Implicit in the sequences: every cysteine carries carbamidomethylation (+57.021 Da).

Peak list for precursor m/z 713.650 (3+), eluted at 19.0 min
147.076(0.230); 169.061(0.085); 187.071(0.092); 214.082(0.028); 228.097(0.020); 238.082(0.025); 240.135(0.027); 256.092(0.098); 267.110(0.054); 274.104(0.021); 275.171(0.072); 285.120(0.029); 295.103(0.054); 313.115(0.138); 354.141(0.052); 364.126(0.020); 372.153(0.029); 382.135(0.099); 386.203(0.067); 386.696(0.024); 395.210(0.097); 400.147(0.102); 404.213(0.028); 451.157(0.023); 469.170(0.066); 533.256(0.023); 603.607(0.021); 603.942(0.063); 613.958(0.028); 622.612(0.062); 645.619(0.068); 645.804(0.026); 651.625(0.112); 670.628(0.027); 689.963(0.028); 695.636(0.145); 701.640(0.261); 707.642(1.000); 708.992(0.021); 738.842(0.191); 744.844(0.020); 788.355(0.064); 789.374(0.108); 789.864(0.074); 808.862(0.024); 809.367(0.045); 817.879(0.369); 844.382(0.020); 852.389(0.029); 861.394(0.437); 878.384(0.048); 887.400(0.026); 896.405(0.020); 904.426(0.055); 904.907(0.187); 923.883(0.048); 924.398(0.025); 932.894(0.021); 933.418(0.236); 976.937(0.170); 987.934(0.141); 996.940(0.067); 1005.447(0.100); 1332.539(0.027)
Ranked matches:
  EGSGSSGTGEQ[Deamidated]KEDQKEEKQ (prob. 0.98)
Mods: deamidation on Q11 | Elemental formula: C83H135N25O41 | Share of listed intensity explained: 76% | Backbone bonds with an ion: 15 of 19 | Protein: Stress-70 protein, mitochondrial (HSPA9, P38646) | Position in protein: 660-679 | Protein's organism: Homo sapiens | Order not fixed by the main ion series: G9-E10, Q11-E13, Q15-K16
Assignments: 147.076 y1 | 169.061 b2-H2O | 187.071 b2 | 256.092 b3-H2O | 274.104 b3 | 275.171 y2 | 313.115 b4-H2O | 386.203 y3-H2O | 386.696 y6-NH3²⁺ | 395.210 y6²⁺ | 400.147 b5-H2O | 404.213 y3 | 533.256 y4 | 622.612 y17³⁺ | 645.804 y10²⁺ | 651.625 y18³⁺ | 707.642 precursor-H2O³⁺ | 738.842 y12²⁺ | 789.374 y13²⁺ | 808.862 y14-H2O²⁺ | 809.367 y14-NH3²⁺ | 817.879 y14²⁺ | 852.389 y15-H2O²⁺ | 861.394 y15²⁺ | 887.400 y7-NH3 | 896.405 y16-NH3²⁺ | 904.426 y7 | 904.907 y16²⁺ | 923.883 b18-H2O²⁺ | 932.894 b18²⁺ | 933.418 y17²⁺ | 976.937 y18²⁺ | 987.934 b19-H2O²⁺ | 996.940 b19²⁺ | 1005.447 y19²⁺

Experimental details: The sample derives from Homo sapiens. Sample details: material: glioblastoma cell line cells. Peptide fragmentation: HCD.